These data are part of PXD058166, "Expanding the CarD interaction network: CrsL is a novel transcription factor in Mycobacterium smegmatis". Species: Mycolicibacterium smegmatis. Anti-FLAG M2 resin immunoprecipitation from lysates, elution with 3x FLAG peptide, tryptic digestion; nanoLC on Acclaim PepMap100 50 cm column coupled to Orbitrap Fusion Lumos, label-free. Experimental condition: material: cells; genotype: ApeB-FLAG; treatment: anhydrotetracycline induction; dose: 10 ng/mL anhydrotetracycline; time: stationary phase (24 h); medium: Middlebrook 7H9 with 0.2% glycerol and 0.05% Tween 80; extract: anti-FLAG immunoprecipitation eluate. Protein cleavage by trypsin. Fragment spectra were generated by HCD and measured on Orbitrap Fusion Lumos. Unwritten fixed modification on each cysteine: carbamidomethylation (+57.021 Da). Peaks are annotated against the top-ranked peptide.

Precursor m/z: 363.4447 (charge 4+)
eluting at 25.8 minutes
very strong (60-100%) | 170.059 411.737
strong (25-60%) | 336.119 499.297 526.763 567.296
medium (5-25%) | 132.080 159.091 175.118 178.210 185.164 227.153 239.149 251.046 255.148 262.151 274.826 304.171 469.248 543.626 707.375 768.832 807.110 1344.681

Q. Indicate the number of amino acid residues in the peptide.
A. A total of 12 residues.

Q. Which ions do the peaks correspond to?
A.
411.737 → y(7) 2+
526.763 → y(9) 2+
567.296 → y(5)
175.118 → y(1)
159.091 → W immonium
262.151 → y(2)
469.248 → y(8) 2+
274.826 → y(7) 3+

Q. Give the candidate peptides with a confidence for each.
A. WLVDDVRPAHSR, probability 0.99

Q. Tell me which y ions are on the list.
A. y1, y2, y5, y7, y8 and y9.

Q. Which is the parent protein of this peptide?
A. Conserved transmembrane protein (MSMEG_0236, A0QP13), residues 218 to 229.